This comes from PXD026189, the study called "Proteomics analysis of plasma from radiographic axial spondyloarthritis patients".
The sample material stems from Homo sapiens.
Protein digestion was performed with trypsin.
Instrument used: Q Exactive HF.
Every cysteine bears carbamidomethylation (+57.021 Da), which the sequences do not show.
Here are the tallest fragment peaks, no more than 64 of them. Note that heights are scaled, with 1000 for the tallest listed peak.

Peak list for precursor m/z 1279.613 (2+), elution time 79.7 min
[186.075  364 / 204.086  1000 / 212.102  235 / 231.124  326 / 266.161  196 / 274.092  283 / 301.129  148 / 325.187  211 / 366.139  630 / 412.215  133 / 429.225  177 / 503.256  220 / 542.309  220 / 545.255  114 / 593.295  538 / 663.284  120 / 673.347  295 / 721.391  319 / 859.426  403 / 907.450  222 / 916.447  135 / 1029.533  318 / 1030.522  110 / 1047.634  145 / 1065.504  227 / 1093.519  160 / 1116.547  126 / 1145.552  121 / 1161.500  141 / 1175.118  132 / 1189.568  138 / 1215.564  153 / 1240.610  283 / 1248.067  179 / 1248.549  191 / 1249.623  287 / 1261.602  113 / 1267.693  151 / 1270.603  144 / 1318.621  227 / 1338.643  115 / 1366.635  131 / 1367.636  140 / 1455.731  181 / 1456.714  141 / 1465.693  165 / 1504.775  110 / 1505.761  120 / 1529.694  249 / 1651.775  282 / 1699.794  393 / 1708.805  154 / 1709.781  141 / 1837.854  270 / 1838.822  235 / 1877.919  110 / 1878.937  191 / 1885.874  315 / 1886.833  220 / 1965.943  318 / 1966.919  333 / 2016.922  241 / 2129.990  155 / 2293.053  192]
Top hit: KHYLMWGLSSDFWGEKPNLSY
P(correct): 0.99
Modified residues: none; Monoisotopic mass: 2557.2100 Da; Intensity explained: 52%; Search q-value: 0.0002; Source protein: Complement C3 (C3, P01024); Specificity: one end was not made by the enzyme; Order not shown by the fragments: S9-D11, P17-L19, S20-Y21
Assignments:
ion	m/z
int(PN)	212.102
b2	266.161
int(HY)	301.129
int(PNL)	325.187
b3	429.225
b4	542.309
int(HYLM)	545.255
y5	593.295
b5	673.347
y6	721.391
b6	859.426
y8	907.450
b7	916.447
b8	1029.533
y18++	1065.504
y9	1093.519
b19++	1145.552
y20++	1215.564
y10	1240.610
p-H2O++	1270.603
b11	1318.621
b12	1465.693
y13	1529.694
b13	1651.775
y15	1699.794
b14	1708.805
b15	1837.854
y16	1885.874
b16	1965.943
y17	2016.922
y18	2129.990
y19	2293.053